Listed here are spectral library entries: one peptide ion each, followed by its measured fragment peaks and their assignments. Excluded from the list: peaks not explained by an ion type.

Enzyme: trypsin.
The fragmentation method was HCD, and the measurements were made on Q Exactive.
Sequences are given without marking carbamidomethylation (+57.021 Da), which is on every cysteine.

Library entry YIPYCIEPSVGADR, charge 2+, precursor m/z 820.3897
136.076	999	imm Y
175.119	344	y1+
228.135	268	int VGA
249.160	379	a2+
277.157	124	b2+
374.206	118	b3+
421.155	621	int PYC
682.328	149	y12++
701.358	989	y7+
830.402	395	y8+
943.492	277	y9+
1103.517	557	y10+
1363.642	214	y12+
Est. probability: 0.99

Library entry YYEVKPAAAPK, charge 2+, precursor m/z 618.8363
129.102	701	y1-H2O+
130.086	230	y1-NH3+
136.076	999	imm Y
147.113	430	y1+
226.155	124	y2-H2O+
228.171	85	int VK
240.134	135	int PAA
244.166	489	y2+
265.119	61	int YE-CO
293.113	111	int YE
299.139	766	a2+
311.172	232	int PAAA
315.202	76	y3+
327.134	299	b2+
368.230	51	y4-H2O+
446.767	54	y9-H2O++
456.177	242	b3+
537.304	65	y10++
554.330	436	y6+
682.425	177	y7+
781.496	135	y8+
892.518	39	y9-H2O+
910.534	175	y9+
Est. probability: 0.99

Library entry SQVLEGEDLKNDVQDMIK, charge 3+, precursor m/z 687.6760
129.102	702	y1-H2O+
130.086	328	y1-NH3+
147.113	380	y1+
199.071	127	b2-NH3+
216.098	999	b2+
260.197	211	y2+
315.165	218	b3+
391.236	122	y3+
506.267	107	y4+
733.395	93	y6+
873.938	145	y15++
923.466	87	y16++
962.462	248	y8+
1090.551	114	y9+
Est. probability: 0.99

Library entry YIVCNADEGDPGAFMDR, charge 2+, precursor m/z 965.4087
133.043	40	imm C(cam)
136.076	254	imm Y
158.092	17	y1-NH3+
175.119	182	y1+
232.112	23	int VC-CO
249.160	482	a2+
260.106	86	int VC
275.081	90	int CN
277.155	334	b2+
290.146	36	y2+
346.119	67	int CNA
373.189	22	int IVC
374.149	37	int VCN
376.223	59	b3+
421.186	63	y3+
445.187	32	int VCNA
461.145	45	int CNAD
568.255	88	y4+
639.293	27	y5+
696.309	22	y6+
704.306	16	b6-NH3+
775.357	19	y7-H2O+
776.345	35	y7-NH3+
793.366	999	y7+
908.392	29	y8+
1076.449	22	y10-H2O+
1094.458	90	y10+
1209.484	118	y11+
1280.525	70	y12+
1394.567	61	y13+
1554.597	54	y14+
1653.665	35	y15+
Est. probability: 0.99

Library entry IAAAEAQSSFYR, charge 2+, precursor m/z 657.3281
136.076	999	imm Y
143.082	782	int AA
157.134	599	a2+
175.119	319	y1+
185.129	932	b2+
201.087	191	int AE
214.119	337	int AAA
256.166	453	b3+
272.125	185	int AAE
327.203	119	b4+
343.161	181	int AAAE
572.284	170	y4+
659.315	375	y5+
770.350	115	y6-NH3+
787.370	322	y6+
858.408	650	y7+
987.451	477	y8+
1058.490	486	y9+
1129.526	564	y10+
1200.566	258	y11+
Est. probability: 0.99